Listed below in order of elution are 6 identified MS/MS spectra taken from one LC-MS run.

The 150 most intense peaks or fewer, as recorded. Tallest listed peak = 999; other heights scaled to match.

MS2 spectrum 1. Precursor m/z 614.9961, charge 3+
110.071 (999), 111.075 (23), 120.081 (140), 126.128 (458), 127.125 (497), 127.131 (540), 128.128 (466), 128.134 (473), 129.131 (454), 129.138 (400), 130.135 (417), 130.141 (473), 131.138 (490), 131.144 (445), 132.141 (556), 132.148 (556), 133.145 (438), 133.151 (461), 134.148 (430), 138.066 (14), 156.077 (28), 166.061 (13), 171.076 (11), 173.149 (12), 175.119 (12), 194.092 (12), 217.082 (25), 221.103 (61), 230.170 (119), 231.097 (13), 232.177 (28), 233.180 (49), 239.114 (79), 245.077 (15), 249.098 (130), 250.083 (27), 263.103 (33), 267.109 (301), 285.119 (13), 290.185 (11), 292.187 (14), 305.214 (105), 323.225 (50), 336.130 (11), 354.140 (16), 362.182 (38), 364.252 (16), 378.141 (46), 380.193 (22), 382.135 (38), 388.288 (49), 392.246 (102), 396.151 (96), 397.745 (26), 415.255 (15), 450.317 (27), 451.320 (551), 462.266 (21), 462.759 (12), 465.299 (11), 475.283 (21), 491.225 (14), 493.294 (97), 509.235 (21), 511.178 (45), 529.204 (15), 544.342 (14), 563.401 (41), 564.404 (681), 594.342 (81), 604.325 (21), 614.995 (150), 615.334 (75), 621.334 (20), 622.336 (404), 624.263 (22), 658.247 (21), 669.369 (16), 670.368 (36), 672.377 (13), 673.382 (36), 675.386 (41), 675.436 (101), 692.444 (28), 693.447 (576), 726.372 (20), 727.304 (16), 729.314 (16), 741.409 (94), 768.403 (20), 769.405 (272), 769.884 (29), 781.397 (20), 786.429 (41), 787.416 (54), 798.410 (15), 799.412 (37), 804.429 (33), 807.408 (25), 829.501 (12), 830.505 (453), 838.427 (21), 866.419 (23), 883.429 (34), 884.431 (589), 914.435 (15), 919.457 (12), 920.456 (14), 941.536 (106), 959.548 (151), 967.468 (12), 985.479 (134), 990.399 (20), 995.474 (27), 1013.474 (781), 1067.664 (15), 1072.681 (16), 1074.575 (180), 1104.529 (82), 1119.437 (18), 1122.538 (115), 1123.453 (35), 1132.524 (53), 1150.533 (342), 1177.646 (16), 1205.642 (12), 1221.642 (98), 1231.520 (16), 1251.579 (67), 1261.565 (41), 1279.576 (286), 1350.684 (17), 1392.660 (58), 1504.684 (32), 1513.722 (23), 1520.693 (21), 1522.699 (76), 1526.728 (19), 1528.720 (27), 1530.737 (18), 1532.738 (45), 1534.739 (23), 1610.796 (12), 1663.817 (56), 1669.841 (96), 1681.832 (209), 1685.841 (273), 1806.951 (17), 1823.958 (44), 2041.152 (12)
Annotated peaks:
- Imm-H, 110.071
- b6+, 1013.474
- y2+, 564.404
- b5+, 884.431
- y3+, 693.447
- tag reporter, 132.141
- tag reporter, 132.148
- y1+, 451.320
- tag reporter, 127.131
- tag reporter, 127.125
- tag reporter, 131.138
- tag reporter, 130.141
- tag reporter, 128.134
- tag reporter, 128.128
- tag reporter, 133.151
- tag reporter, 126.128
- tag reporter, 129.131
- y4+, 830.505
- tag reporter, 131.144
- tag reporter, 133.145
- tag reporter, 134.148
- tag reporter, 130.135
- b3+, 622.336
- tag reporter, 129.138
- b7+, 1150.533
- EH internal, 267.109
- b8+, 1279.576
- b4+, 769.405
- y6+, 1074.575
- y5+, 959.548
- precursor+++, 614.995
- Imm-F, 120.081
- a6+, 985.479
- EH-H2O internal, 249.098
- a7+, 1122.538
- y5-H2O+, 941.536
- whole tag, 305.214
- b1+, 392.246
- y3-H2O+, 675.436
- y7+, 1221.642
- b2+, 493.294
- EHE internal, 396.151
- a4+, 741.409
- a3+, 594.342
- EH-CO internal, 239.114
- precursor+++ iso1, 615.334
- a8+, 1251.579
- b9+, 1392.660
- b7-H2O+, 1132.524
- EHE-H2O internal, 378.141
- N[+0.9840]EHE internal, 511.178
- b8-H2O+, 1261.565
- N[+0.9840]EH internal, 382.135
- HEL-H2O internal, 362.182
- FN[+0.9840] internal, 263.103
- N[+0.9840]E-CO internal, 217.082
- Imm-H iso1, 111.075
- b5-H2O+, 866.419
- HEL internal, 380.193
- EHEL internal, 509.235
- b3-H2O+, 604.325
- b2-H2O+, 475.283
- y9++, 726.372
- y8+, 1350.684
- a1+, 364.252
- FN[+0.9840]EH internal, 529.204
- N[+0.9840]E internal, 245.077
- TE internal, 231.097
- a2+, 465.299
Rank 1: [+304.2071]-STEFN[+0.9840]EHELK[+304.2071]
ID confidence: 99%

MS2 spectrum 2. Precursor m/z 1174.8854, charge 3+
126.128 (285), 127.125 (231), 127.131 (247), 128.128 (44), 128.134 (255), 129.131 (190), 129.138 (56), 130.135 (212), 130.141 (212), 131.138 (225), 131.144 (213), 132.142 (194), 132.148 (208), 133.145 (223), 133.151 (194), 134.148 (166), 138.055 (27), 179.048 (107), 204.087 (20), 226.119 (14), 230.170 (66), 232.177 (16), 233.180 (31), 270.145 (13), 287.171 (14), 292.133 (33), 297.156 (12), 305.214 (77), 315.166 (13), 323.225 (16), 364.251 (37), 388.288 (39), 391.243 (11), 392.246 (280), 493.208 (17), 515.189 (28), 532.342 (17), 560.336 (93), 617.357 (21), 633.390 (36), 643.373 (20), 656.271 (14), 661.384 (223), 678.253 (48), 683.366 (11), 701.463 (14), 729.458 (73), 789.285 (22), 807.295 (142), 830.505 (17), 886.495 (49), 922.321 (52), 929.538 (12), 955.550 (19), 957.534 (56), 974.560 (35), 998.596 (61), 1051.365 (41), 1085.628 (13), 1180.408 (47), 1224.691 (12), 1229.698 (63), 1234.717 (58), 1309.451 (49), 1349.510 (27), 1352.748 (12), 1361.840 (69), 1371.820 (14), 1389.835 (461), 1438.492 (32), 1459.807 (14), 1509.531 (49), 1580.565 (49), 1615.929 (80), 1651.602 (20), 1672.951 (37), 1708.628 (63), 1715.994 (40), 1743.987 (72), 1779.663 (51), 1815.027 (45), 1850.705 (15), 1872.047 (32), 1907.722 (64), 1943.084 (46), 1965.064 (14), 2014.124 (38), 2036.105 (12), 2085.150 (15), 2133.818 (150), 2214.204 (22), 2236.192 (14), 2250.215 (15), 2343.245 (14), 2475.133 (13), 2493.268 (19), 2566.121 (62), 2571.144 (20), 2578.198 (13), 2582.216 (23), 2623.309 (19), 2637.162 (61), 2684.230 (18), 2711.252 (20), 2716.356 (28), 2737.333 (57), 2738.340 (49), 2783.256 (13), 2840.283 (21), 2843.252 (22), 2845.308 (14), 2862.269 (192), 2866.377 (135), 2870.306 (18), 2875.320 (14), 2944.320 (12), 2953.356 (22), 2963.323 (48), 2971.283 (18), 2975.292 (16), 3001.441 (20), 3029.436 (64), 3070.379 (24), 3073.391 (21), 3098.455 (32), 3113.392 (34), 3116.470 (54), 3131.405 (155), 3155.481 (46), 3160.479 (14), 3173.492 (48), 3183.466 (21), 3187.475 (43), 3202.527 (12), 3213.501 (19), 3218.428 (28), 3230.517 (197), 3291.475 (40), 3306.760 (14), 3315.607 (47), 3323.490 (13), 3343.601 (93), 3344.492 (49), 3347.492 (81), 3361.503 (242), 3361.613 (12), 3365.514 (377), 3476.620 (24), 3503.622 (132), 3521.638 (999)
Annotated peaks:
- b8+, 1389.835
- tag reporter, 126.128
- b1+, 392.246
- tag reporter, 128.134
- tag reporter, 127.131
- tag reporter, 127.125
- tag reporter, 131.138
- tag reporter, 133.145
- b4+, 661.384
- tag reporter, 131.144
- tag reporter, 130.135
- tag reporter, 130.141
- tag reporter, 132.148
- tag reporter, 133.151
- tag reporter, 132.142
- y25+, 2862.269
- tag reporter, 129.131
- tag reporter, 134.148
- y28+, 3131.405
- y21+, 2133.818
- y7+, 807.295
- y1+, 179.048
- b3+, 560.336
- b10+, 1615.929
- whole tag, 305.214
- PQAK[+304.2071] internal, 729.458
- b12+, 1743.987
- a8+, 1361.840
- y19+, 1907.722
- y16+, 1708.628
- y22+, 2566.121
- y23+, 2637.162
- b7+, 957.534
- tag reporter, 129.138
- y8+, 922.321
- y17+, 1779.663
- y13+, 1509.531
- y14+, 1580.565
- b6+, 886.495
- y11+, 1309.451
- y26+, 2963.323
- y10+, 1180.408
- b15+, 1943.084
- b13+, 1815.027
- tag reporter, 128.128
- y9+, 1051.365
- a12+, 1715.994
- b16+, 2014.124
- a1+, 364.251
- b11+, 1672.951
- a4+, 633.390
- y28-H2O+, 3113.392
- y2+, 292.133
- y12+, 1438.492
- b14+, 1872.047
- b22+, 2716.356
- y7-H2O+, 789.285
- b18+, 2214.204
- y15+, 1651.602
- b4-H2O+, 643.373
- b27-H2O+, 3213.501
- PQAK[+304.2071]PE internal, 955.550
- a3+, 532.342
- y5+, 493.208
- y18+, 1850.705
- b17+, 2085.150
- b19+, 2343.245
- PQ internal, 226.119
- y6+, 656.271
- b8-H2O+, 1371.820
- SGGL internal, 315.166
- PAT internal, 270.145
- PQA internal, 297.156
- a7+, 929.538
Rank 1: [+304.2071]-SPATPQAK[+304.2071]PEGAAGAAAEEEEDEYSGGLC[+57.0215], carrying a sodium ion in place of a proton (+21.982 Da) at an undetermined site
ID confidence: 90%

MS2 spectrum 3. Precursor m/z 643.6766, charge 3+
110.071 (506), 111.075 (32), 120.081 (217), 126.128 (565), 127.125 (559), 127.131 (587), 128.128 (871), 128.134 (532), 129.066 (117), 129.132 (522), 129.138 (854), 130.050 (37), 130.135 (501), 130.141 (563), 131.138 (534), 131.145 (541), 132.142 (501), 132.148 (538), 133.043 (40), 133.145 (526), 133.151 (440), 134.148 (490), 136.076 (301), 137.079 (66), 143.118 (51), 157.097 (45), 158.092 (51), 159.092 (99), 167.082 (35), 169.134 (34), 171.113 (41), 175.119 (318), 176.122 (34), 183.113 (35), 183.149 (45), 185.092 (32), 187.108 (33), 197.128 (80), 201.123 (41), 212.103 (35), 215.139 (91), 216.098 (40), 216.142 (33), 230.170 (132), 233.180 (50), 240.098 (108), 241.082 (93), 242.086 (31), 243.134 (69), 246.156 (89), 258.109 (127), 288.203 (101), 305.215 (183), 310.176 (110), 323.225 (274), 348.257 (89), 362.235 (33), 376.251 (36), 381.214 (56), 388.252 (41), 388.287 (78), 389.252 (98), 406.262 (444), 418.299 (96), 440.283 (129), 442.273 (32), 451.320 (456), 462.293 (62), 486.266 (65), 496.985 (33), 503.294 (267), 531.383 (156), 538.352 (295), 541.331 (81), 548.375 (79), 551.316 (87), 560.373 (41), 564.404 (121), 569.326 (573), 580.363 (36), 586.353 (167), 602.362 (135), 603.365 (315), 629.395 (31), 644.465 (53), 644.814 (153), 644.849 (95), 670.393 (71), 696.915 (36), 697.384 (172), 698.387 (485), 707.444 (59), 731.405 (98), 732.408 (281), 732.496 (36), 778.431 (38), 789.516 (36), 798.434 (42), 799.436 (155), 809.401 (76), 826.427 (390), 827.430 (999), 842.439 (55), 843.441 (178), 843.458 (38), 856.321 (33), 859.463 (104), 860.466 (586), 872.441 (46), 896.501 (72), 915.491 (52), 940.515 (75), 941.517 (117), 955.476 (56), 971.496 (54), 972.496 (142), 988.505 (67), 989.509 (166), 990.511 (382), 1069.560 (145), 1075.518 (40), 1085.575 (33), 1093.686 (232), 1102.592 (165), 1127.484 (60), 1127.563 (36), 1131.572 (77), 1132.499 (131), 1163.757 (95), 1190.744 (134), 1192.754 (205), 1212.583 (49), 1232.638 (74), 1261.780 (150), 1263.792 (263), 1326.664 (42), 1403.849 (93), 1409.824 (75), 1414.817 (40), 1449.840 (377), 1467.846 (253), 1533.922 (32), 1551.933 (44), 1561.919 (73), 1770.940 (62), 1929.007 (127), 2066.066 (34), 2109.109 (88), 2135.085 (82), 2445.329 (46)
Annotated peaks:
- b4+ iso1, 827.430
- tag reporter, 128.128
- tag reporter, 129.138
- tag reporter, 127.131
- y7+ iso1, 860.466
- b2+, 569.326
- tag reporter, 126.128
- tag reporter, 130.141
- tag reporter, 127.125
- tag reporter, 131.145
- tag reporter, 132.148
- tag reporter, 131.138
- tag reporter, 128.134
- tag reporter, 133.145
- tag reporter, 129.132
- tag reporter, 130.135
- tag reporter, 132.142
- tag reporter, 134.148
- b3+ iso1, 698.387
- b1+, 406.262
- tag reporter, 133.151
- b4+, 826.427
- y8+ iso2, 990.511
- y1+, 175.119
- y5+ iso1, 603.365
- Imm-Y, 136.076
- y6+ iso1, 732.408
- y4+, 503.294
- whole tag, 305.215
- y7-NH3+ iso1, 843.441
- b3+, 697.384
- y8+ iso1, 989.509
- a4+ iso1, 799.436
- y5+, 602.362
- y7+, 859.463
- y2+, 288.203
- y6+, 731.405
- y3+, 389.252
- b2-H2O+, 551.316
- a2+, 541.331
- b4-NH3+, 809.401
- y8+, 988.505
- Imm-Y iso1, 137.079
- y4-NH3+, 486.266
- y7-NH3+, 842.439
- y1-NH3+, 158.092
- a4+, 798.434
- y1+ iso1, 176.122
Rank 1: [+304.2071]-TYQELEQEVNTLR selected as M+2
ID confidence: 99%

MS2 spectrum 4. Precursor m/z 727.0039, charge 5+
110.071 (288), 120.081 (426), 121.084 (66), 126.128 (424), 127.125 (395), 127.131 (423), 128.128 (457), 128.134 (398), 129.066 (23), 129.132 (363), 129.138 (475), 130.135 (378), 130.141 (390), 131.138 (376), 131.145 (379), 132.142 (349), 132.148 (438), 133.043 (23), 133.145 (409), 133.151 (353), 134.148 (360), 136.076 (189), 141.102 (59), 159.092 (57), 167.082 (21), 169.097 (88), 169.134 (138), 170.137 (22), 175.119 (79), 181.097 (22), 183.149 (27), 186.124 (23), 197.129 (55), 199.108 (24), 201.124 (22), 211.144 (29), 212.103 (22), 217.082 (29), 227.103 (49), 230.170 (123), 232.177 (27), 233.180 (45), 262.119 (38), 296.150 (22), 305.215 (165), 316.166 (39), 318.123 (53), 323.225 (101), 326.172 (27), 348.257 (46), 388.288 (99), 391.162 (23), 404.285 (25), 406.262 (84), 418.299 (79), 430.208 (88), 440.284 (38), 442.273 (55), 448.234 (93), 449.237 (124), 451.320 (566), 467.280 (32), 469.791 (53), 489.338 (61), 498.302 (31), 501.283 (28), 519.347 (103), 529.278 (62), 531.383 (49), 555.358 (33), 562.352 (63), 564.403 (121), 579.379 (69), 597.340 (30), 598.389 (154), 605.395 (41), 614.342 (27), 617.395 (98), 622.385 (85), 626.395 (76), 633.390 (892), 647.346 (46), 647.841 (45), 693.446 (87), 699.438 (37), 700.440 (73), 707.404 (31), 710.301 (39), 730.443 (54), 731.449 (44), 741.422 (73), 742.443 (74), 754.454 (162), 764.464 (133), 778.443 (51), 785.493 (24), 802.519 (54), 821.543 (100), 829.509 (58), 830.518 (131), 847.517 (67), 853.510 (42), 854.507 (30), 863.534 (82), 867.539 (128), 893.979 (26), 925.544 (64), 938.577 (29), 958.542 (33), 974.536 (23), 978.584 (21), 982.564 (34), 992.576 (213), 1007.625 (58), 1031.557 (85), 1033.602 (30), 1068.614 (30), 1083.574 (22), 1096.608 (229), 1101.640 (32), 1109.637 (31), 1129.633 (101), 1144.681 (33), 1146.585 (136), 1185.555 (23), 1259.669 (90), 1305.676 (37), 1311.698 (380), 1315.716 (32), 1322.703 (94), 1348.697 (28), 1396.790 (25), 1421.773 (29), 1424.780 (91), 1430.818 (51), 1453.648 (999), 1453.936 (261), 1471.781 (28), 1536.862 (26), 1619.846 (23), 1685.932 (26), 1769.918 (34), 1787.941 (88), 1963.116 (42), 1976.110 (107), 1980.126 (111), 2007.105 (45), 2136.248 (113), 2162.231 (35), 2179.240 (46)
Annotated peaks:
- y1+, 451.320
- tag reporter, 129.138
- tag reporter, 128.128
- tag reporter, 132.148
- Imm-F, 120.081
- tag reporter, 126.128
- tag reporter, 127.131
- tag reporter, 133.145
- tag reporter, 128.134
- tag reporter, 127.125
- tag reporter, 130.141
- tag reporter, 131.145
- tag reporter, 130.135
- tag reporter, 131.138
- tag reporter, 129.132
- tag reporter, 134.148
- tag reporter, 133.151
- tag reporter, 132.142
- Imm-H, 110.071
- b8+, 1096.608
- whole tag, 305.215
- y9+, 1146.585
- b10+, 1322.703
- y10+, 1259.669
- y15+, 1787.941
- PAFN internal, 430.208
- y3+, 622.385
- y8+, 1031.557
- b3+, 626.395
- b4+, 741.422
- Imm-F iso1, 121.084
- b6+, 925.544
- PAFNV internal, 529.278
- b1+, 442.273
- PAF internal, 316.166
- b10-NH3+, 1305.676
- b7+, 982.564
- y15-H2O+, 1769.918
- b2+, 555.358
- a8+, 1068.614
- b9++, 597.340
- b11+, 1421.773
- PEV internal, 326.172
- y7+, 974.536
- y13+, 1619.846
Rank 1: [+304.2071]-HIADLAGNPEVILPVPAFNVIN[+0.9840]GGSHAGNK[+304.2071]
ID confidence: 99%

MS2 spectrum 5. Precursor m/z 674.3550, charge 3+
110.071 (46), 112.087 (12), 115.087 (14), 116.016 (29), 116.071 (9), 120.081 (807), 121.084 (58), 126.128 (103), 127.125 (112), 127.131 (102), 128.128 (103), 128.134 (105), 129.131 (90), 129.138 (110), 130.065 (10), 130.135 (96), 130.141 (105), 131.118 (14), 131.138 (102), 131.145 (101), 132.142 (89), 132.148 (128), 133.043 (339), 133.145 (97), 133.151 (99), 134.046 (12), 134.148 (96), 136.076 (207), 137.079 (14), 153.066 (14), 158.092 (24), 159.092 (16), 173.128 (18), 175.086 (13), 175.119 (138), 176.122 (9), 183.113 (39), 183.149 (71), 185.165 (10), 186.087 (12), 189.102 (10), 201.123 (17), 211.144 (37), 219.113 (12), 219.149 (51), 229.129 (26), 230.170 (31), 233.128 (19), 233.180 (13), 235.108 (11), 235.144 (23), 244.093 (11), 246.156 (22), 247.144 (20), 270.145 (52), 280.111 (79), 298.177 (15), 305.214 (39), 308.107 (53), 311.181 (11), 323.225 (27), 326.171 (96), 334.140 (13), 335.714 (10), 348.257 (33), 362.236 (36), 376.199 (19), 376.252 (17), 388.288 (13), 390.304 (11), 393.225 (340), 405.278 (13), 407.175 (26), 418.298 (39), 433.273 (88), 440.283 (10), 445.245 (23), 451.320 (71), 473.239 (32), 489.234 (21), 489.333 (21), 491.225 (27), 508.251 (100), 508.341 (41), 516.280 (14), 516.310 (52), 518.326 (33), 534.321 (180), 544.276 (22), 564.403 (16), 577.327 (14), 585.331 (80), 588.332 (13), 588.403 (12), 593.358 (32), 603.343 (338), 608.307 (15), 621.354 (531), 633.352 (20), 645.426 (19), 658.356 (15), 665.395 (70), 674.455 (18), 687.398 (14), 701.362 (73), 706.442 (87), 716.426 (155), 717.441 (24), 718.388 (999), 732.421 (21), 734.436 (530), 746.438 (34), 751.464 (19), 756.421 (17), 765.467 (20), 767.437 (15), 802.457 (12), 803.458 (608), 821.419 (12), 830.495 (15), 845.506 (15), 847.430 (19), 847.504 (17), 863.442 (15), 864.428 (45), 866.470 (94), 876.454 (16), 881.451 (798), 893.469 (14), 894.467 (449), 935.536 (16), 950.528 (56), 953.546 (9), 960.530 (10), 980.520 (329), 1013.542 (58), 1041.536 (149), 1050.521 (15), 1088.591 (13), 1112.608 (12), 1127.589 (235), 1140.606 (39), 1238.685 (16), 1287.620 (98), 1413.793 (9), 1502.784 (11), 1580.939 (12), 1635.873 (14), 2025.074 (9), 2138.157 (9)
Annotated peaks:
- y6+, 718.388
- Imm-F, 120.081
- y7+, 881.451
- b4+, 621.354
- b5+, 734.436
- b6+, 894.467
- y3+, 393.225
- Imm-C(cam), 133.043
- b4-H2O+, 603.343
- y8+, 980.520
- y9+, 1127.589
- Imm-Y, 136.076
- b3+, 534.321
- b5-H2O+, 716.426
- b7+, 1041.536
- y1+, 175.119
- tag reporter, 132.148
- tag reporter, 127.125
- tag reporter, 129.138
- tag reporter, 130.141
- tag reporter, 128.134
- tag reporter, 126.128
- tag reporter, 128.128
- tag reporter, 131.138
- tag reporter, 127.131
- tag reporter, 131.145
- y4+, 508.251
- tag reporter, 133.151
- y10+, 1287.620
- tag reporter, 133.145
- PLD internal, 326.171
- tag reporter, 130.135
- tag reporter, 134.148
- a6+, 866.470
- tag reporter, 129.131
- tag reporter, 132.142
- b2+, 433.273
- a5+, 706.442
- C[+57.0215]F-CO internal, 280.111
- y6-NH3+, 701.362
- PL-CO internal, 183.149
- Imm-F iso1, 121.084
- a7+, 1013.542
- C[+57.0215]F internal, 308.107
- b3-H2O+, 516.310
- FV-CO internal, 219.149
- y7-NH3+, 864.428
- whole tag, 305.214
- SL-H2O internal, 183.113
- b8+, 1140.606
- PL internal, 211.144
- b1+, 362.236
- PLDF internal, 473.239
- a4+, 593.358
- y4-NH3+, 491.225
- y2-NH3+, 229.129
- C[+57.0215]FV internal, 407.175
- y1-NH3+, 158.092
- y2+, 246.156
- PLDFA internal, 544.276
- YPLD internal, 489.234
- FV internal, 247.144
- y3-NH3+, 376.199
- SL-CO internal, 173.128
- SL internal, 201.123
- b6-H2O+, 876.454
- y7-H2O+, 863.442
- Imm-Y iso1, 137.079
- a2+, 405.278
- DFA internal, 334.140
- FA internal, 219.113
- a8+, 1112.608
- Imm-R-NH3, 112.087
- Imm-C(cam) iso1, 134.046
- y1+ iso1, 176.122
Rank 1: [+304.2071]-GATSLC[+57.0215]FVYPLDFAR
ID confidence: 99%

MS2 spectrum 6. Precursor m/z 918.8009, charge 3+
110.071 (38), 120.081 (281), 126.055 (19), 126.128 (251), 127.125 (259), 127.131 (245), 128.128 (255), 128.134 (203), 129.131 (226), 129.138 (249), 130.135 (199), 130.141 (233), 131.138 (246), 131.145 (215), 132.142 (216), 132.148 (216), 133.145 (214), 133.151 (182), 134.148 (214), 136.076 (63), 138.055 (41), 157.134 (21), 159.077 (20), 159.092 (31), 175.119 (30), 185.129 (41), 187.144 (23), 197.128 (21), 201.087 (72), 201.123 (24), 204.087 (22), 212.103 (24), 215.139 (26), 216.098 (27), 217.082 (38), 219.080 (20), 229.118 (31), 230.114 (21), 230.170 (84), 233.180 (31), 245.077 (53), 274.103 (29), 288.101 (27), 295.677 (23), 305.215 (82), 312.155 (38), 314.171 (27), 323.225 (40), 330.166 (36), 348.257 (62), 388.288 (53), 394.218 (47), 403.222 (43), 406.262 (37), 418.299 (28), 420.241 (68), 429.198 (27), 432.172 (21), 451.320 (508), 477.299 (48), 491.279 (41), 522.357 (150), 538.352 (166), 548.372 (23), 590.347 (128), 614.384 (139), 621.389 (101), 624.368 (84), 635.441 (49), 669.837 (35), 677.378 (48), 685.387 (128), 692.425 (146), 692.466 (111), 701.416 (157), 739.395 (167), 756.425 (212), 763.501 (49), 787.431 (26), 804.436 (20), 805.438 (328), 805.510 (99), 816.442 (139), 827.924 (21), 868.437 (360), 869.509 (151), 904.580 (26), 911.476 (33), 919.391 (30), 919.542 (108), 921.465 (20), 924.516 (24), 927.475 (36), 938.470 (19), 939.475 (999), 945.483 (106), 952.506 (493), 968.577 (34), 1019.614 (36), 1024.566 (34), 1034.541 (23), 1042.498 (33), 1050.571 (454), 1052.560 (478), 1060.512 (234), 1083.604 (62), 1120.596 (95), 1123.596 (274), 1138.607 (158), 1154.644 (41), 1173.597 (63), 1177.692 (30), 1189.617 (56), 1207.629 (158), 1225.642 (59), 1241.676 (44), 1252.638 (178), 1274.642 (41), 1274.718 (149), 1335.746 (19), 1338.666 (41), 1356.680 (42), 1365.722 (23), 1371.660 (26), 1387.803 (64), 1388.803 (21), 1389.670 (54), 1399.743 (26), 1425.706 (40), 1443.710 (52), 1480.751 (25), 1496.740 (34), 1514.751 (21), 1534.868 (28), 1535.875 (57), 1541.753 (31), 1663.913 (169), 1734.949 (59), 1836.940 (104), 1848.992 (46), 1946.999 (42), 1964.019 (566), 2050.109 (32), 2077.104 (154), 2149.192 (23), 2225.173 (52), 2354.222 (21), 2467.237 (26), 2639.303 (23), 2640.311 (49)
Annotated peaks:
- b6+, 939.475
- y1+, 451.320
- b7+, 1052.560
- b5+, 868.437
- Imm-F, 120.081
- b8+, 1123.596
- tag reporter, 127.125
- tag reporter, 128.128
- tag reporter, 126.128
- tag reporter, 129.138
- tag reporter, 131.138
- tag reporter, 127.131
- y6+, 1060.512
- tag reporter, 130.141
- tag reporter, 129.131
- tag reporter, 132.142
- tag reporter, 132.148
- tag reporter, 131.145
- tag reporter, 133.145
- tag reporter, 134.148
- tag reporter, 128.134
- tag reporter, 130.135
- tag reporter, 133.151
- b9+, 1252.638
- b4+, 739.395
- y3+, 701.416
- y4+, 816.442
- y2+, 614.384
- y5+, 945.483
- b3+, 624.368
- whole tag, 305.215
- EA internal, 201.087
- Imm-Y, 136.076
- y7+, 1173.597
- y9+, 1389.670
- DE internal, 245.077
- b2+, 477.299
- y8+, 1274.642
- AI internal, 185.129
- LDT-H2O internal, 312.155
- DT internal, 217.082
- b1+, 406.262
- y5-H2O+, 927.475
- LDT internal, 330.166
- a7+, 1024.566
- y6-H2O+, 1042.498
- a6+, 911.476
- LD internal, 229.118
- EAI internal, 314.171
- DEAI internal, 429.198
- y9-H2O+, 1371.660
- TL internal, 215.139
- b11+, 1480.751
- LD-CO internal, 201.123
- b10+, 1365.722
- TL-CO internal, 187.144
- b7-H2O+, 1034.541
- TL-H2O internal, 197.128
- AI-CO internal, 157.134
- b6-H2O+, 921.465
Rank 1: [+304.2071]-TAFDEAIAELDTLN[+0.9840]EDSYK[+304.2071]
ID confidence: 99%

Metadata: Species of origin: Rattus norvegicus. Conditions of this sample: material: hippocampus; time: young adult (8 weeks old at start); tmt mix: ethanol gavage and water gavage rats; fraction: 13. For digestion, trypsin was used. Acquisition instrument: Q Exactive HF.